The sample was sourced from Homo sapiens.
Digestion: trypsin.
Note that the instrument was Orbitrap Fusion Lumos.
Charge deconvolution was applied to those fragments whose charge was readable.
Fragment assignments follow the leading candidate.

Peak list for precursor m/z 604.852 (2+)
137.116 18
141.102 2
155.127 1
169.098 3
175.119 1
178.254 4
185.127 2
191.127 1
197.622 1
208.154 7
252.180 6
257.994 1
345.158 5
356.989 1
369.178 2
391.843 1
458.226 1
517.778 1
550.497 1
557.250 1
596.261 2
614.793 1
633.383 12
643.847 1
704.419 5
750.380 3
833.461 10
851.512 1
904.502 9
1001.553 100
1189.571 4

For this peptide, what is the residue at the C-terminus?
Lysine, written K.

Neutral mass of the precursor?
By the relation M = (m/z − 1.00728) × 2, M is 1207.689 Da.

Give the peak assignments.
y1 +K[Label:13C(6)15N(2)]: 155.127
y2 +P: 252.180
y7: 633.383
y8 +A: 704.419
y9 +E: 833.461
y10 +A: 904.502
y11 +P: 1001.553
b2 +AK[Label:13C(6)15N(2)]: 208.154
y1-H2O: 137.116
b2-NH3: 191.127
int PA-CO: 141.102
int PA: 169.098
int PAEA: 369.178

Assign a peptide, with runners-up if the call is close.
#1 AK[Label:13C(6)15N(2)]PAEAPAAAAPK[Label:13C(6)15N(2)]: 99%

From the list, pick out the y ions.
y1, y2, y7, y8, y9, y10 and y11.

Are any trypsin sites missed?
Count: 0.